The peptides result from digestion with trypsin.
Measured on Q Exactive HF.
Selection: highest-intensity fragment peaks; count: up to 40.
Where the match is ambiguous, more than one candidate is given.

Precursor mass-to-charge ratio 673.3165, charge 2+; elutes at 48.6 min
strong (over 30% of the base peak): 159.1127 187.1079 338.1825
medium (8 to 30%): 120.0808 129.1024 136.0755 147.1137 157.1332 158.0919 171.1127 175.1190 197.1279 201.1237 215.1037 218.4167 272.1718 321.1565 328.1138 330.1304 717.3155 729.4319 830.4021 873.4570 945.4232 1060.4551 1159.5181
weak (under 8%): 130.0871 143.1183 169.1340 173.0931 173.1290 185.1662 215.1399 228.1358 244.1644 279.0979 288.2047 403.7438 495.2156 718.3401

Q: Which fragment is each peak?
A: 175.1190 (y1), 338.1825 (y2), 717.3155 (y5), 830.4021 (y6), 945.4232 (y7), 1060.4551 (y8), 1159.5181 (y9), 187.1079 (b2), 158.0919 (y1-NH3), 321.1565 (y2-NH3), 159.1127 (a2), 197.1279 (internal LT-H2O), 215.1037 (internal VD), 215.1399 (internal LT), 279.0979 (internal YD), 330.1304 (internal VDD), 136.0755 (Imm-Y)

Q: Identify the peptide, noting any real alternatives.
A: SVVDDLTYDYR, secure, 99%

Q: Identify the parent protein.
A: Isocyanide synthase xanB (xanB, Q4WED9, Aspergillus fumigatus), residues 710 to 720; number of other genes with the same peptide: 7.

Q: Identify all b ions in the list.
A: b2.

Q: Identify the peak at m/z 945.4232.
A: The m/z 945.4232 peak is y7, meaning the last 7 residues (DLTYDYR), charge 1+.

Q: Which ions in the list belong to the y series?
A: y1, y2, y5, y6, y7, y8 and y9.